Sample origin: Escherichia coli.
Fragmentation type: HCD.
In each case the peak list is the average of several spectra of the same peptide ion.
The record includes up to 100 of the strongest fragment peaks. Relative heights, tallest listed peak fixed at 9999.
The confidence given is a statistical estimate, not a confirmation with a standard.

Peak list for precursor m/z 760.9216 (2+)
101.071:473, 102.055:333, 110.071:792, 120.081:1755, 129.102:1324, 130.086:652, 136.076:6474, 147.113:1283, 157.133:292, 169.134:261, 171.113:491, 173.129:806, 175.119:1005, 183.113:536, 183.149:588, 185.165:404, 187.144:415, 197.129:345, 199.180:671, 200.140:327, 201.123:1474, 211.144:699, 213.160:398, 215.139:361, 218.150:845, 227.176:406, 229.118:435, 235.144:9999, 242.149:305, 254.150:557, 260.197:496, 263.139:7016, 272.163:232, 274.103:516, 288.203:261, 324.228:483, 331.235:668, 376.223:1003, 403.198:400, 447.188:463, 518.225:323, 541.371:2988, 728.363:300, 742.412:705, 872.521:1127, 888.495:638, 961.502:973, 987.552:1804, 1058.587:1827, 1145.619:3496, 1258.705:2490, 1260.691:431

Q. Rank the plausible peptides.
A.
1. YVLSADIW[+31.9898]PLLAK 99%

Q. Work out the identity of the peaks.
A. 147.11 [y1], 218.15 [y2], 331.24 [y3], 541.37 [y5], 872.52 [y7], 987.55 [y8], 1058.59 [y9], 1145.62 [y10], 1258.71 [y11], 263.14 [b2], 376.22 [b3], 129.10 [y1-H2O], 130.09 [y1-NH3], 200.14 [y2-H2O], 201.12 [y2-NH3], 742.41 [y6-NH3], 235.14 [a2], 183.15 [internal-PL-CO], 185.17 [internal-VL-CO], 199.18 [internal-LL-CO], 211.14 [internal-PL], 213.16 [internal-VL], 227.18 [internal-LL], 229.12 [internal-DI], 254.15 [internal-LSA-H2O], 272.16 [internal-LSA], 274.10 [internal-SAD], 324.23 [internal-PLL], 447.19 [internal-DIW[+31.9898]], 518.23 [internal-ADIW[+31.9898]], 136.08 [imm Y]